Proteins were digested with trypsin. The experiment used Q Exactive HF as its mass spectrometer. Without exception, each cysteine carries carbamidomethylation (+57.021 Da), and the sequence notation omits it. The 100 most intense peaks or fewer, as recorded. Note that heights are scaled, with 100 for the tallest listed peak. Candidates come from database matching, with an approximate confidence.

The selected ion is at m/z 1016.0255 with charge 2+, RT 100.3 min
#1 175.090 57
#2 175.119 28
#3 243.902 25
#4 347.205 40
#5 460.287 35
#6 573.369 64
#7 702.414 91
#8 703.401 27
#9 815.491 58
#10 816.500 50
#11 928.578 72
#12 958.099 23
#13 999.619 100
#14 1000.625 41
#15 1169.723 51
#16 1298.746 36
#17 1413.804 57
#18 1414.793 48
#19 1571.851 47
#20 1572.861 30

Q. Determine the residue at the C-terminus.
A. It is arginine (R).

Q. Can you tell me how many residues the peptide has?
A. Residues: 19.

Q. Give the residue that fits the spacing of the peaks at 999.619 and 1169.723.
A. The match is lysine (K) with acetylation: gap 170.104, residue mass 170.106.

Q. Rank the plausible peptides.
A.
1. AMEGAGTDEK[Acetyl]ALIEILATR: secure, 99%

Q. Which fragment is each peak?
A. 175.09 a2 | 175.12 y1 | 347.21 y3 | 460.29 y4 | 573.37 y5 | 702.41 y6 | 815.49 y7 | 816.50 y7 iso1 | 928.58 y8 | 999.62 y9 | 1000.63 y9 iso1 | 1169.72 y10 | 1298.75 y11 | 1413.80 y12 | 1571.85 y14 | 1572.86 y14 iso1